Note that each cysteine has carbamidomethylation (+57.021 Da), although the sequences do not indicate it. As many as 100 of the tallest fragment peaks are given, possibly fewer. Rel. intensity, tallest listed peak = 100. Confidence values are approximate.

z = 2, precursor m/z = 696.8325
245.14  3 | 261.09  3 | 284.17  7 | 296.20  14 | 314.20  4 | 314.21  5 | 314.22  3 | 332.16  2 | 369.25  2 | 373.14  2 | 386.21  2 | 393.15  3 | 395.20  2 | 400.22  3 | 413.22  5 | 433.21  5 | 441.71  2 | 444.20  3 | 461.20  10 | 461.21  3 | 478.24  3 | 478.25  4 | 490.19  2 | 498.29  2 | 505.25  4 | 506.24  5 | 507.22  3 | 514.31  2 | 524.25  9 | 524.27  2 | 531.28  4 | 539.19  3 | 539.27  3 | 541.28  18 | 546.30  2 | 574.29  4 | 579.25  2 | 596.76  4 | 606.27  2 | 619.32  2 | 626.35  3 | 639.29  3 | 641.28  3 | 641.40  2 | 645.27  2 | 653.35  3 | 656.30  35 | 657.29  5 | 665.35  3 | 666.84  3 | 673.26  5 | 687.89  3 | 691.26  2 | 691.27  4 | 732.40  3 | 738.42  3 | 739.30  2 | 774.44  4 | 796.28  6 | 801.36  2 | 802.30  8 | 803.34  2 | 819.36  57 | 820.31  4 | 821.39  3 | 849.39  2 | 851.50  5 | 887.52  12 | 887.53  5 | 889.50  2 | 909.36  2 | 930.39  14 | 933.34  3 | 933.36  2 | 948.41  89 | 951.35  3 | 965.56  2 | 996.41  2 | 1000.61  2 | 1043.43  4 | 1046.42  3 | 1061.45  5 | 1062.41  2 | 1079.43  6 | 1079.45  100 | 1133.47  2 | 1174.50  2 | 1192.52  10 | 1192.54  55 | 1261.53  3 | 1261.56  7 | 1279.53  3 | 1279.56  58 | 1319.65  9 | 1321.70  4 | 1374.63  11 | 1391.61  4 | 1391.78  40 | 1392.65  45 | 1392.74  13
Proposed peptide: ISLMEYDQEHK
How sure: confident, 99%
Mods: none | Theoretical neutral mass: 1391.6391 Da | Bonds covered: 9 of 10 | Taxon: Chryseobacterium nematophagum | Measured neutral mass: 1391.650 Da | Order not fixed by the main ion series: H10-K11
What each peak is: y8 1079.45, y7 948.41, y10 1279.56, y6 819.36, y9 1192.54, parent 1392.65, y5 656.30, y4 541.28, b3-H2O 296.20, y7-H2O 930.39, y4-NH3 524.25, y2 284.17, y10-H2O 1261.56, b3 314.21, y8-H2O 1061.45, y3 413.22, b5 574.29, internal SLME 461.21, a5 546.30, y6-H2O 801.36, internal SLM 332.16, y8-NH3 1062.41, y3-H2O 395.20

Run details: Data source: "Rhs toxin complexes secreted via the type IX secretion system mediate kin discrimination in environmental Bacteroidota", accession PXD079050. Sampled organism(s): Chryseobacterium nematophagum. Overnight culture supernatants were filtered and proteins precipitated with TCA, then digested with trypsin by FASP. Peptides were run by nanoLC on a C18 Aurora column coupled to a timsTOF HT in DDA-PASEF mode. Peptides were generated by digestion with trypsin. The instrument was timsTOF HT.